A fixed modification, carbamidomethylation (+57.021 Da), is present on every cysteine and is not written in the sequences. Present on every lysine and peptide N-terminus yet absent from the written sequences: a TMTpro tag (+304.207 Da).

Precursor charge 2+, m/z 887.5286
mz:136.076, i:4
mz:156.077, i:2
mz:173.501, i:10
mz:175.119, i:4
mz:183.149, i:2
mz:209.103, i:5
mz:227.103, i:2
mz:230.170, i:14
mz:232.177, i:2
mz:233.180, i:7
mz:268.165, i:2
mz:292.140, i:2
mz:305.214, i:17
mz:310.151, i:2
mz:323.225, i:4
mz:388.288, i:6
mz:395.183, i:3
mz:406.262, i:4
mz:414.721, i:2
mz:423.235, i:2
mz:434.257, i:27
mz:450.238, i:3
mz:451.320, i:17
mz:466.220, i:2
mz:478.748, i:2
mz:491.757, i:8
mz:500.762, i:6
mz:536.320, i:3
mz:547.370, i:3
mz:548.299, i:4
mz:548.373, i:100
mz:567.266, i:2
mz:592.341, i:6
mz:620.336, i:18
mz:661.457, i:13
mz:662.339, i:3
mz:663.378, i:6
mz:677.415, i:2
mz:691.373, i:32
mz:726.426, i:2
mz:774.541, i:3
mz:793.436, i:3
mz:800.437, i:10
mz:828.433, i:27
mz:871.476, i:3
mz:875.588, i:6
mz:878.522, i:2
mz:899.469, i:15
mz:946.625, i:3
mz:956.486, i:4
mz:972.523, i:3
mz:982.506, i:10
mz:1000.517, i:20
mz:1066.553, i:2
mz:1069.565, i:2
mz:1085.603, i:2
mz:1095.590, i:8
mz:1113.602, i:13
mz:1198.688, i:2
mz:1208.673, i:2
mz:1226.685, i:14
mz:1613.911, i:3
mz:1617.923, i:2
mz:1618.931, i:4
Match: EWAHATIIPK (secure, 99%)
Modified residues: only the fixed ones
Neutral mass: 1773.043 Da
What each peak is:
  209.10 int(AH)
  292.14 int(HAT-H2O)
  305.21 cleaved tag
  310.15 int(HAT)
  395.18 int(WAH)
  406.26 a1
  423.24 int(HATI)
  434.26 b1
  450.24 b5++
  451.32 y1
  466.22 int(WAHA)
  491.76 b6-H2O++
  500.76 b6++
  548.30 b7-H2O++
  548.37 y2
  592.34 a2
  620.34 b2
  661.46 y3
  663.38 a3
  691.37 b3
  774.54 y4
  800.44 a4
  828.43 b4
  871.48 a5
  875.59 y5
  878.52 parent-H2O++
  899.47 b5
  946.63 y6
  972.52 a6
  982.51 b6-H2O
  1000.52 b6
  1085.60 a7
  1095.59 b7-H2O
  1113.60 b7
  1198.69 a8
  1208.67 b8-H2O
  1226.69 b8

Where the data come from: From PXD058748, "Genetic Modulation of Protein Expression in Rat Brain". Material from Rattus norvegicus was analysed. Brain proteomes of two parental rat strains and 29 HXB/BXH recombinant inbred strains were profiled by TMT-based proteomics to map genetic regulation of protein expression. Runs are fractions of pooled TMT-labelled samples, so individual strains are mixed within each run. The sample: material: whole brain. Digestion protease: trypsin. Fragment spectra were generated by HCD and measured on Orbitrap Fusion.